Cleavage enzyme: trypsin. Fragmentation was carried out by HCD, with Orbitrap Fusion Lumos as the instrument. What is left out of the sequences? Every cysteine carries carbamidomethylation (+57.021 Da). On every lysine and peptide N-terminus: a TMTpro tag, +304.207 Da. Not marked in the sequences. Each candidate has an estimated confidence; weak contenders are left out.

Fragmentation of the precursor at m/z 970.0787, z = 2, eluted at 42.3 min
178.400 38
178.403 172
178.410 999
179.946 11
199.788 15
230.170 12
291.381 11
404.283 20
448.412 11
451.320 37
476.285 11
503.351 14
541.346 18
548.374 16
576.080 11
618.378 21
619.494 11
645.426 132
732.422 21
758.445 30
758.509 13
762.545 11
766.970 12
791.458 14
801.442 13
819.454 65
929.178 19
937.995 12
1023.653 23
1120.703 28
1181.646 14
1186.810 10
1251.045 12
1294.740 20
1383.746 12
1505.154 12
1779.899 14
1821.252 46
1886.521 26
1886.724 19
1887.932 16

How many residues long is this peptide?
It contains 13 residues.

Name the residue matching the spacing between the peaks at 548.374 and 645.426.
The gap equals 97.052 and corresponds to proline (P), which has a residue mass of 97.053.

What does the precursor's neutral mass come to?
The value is 1938.143 Da, the product of (m/z − 1.00728) and 2.

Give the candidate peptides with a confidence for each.
VVDNSPPPALPPK - secure

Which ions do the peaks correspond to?
645.426: y3
819.454: b5
451.320: y1
1120.703: y8
1023.653: y7
732.422: b4
618.378: b3
1294.740: b10
404.283: b1
548.374: y2
1181.646: b9
503.351: b2
791.458: a5
801.442: b5-H2O
758.509: y4
476.285: int. PPPAL

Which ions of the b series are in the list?
b1, b2, b3, b4, b5, b9 and b10.

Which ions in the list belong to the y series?
y1, y2, y3, y4, y7 and y8.

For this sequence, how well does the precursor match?
With a calculated m/z of 970.0790, the error comes to -0.4 ppm.